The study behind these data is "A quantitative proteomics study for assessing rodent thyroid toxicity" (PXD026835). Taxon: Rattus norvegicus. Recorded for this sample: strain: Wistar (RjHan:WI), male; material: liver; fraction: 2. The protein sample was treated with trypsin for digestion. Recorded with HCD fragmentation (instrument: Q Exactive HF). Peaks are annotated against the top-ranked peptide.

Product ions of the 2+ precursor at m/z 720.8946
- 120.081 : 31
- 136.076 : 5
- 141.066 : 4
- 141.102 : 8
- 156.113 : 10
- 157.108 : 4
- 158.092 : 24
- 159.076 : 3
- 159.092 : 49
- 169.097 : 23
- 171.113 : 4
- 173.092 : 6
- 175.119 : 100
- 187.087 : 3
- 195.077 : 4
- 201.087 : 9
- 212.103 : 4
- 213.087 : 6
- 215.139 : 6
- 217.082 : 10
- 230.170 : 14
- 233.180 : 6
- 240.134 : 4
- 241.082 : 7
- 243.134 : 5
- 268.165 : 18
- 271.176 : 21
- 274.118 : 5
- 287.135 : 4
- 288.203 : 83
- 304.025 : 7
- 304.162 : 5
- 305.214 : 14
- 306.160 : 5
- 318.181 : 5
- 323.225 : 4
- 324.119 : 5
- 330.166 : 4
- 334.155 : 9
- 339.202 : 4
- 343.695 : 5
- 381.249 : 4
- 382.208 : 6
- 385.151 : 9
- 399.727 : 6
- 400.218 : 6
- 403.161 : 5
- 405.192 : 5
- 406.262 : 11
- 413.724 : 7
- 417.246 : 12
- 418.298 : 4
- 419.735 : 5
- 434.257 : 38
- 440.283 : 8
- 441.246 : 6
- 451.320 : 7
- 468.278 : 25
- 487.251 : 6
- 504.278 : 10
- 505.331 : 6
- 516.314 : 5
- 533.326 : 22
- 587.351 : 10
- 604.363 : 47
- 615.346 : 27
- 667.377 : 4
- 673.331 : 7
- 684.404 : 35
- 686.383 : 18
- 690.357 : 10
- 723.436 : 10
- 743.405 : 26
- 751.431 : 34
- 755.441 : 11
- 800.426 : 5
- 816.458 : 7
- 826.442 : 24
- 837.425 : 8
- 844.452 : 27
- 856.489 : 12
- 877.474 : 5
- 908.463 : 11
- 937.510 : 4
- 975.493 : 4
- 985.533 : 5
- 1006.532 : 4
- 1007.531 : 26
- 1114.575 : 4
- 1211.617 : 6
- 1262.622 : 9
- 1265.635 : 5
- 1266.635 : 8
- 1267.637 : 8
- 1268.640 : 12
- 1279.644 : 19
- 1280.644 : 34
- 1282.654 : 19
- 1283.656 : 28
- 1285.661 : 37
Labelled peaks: y1 (175.119), y2 (288.203), y3 (417.246), y4 (504.278), y5 (690.357), y6 (837.425), y7 (908.463), y8 (1007.531), b1 (434.257), b2 (533.326), b3 (604.363), b4 (751.431), b5 (937.510), y1-H2O (157.108), y1-NH3 (158.092), y2-NH3 (271.176), y3-NH3 (400.218), y4-NH3 (487.251), y5-NH3 (673.331), b6-H2O (1006.532), a1 (406.262), a2 (505.331), a4 (723.436), int VA (171.113), int EL-CO (215.139), int SE (217.082), int EL (243.134), int WS (274.118), int FW-CO (306.160), int VAF (318.181), int SEL (330.166), int FW (334.155), int WSE-H2O (385.151), int WSE (403.161), int AFW (405.192), imm. F (120.081), imm. W (159.092), whole tag (305.214)
Matches:
  (tmtpro)-EVAFWSELR: 99%
Mods: a TMTpro tag on the N-terminus | Theoretical neutral mass: 1439.7734 Da | Error: +0.9 ppm | Intensity explained: 50% | Backbone bonds with an ion: 8 of 8 | Source protein: Carboxylesterase 1D (Ces1d, P16303) | Position in protein: 541-549 | Stretches of unproven order: none
Another precursor seems to contribute: (tmtpro)-YFAGTMAEETAPAVLER (3+), giving y2 (304.162), y4 (516.314), y5 (587.351), b2 (615.346), y6 (684.404), b3 (686.383), b4 (743.405), y7 (755.441), b5 (844.452), y8 (856.489), b6 (975.493), y9 (985.533), y10 (1114.575)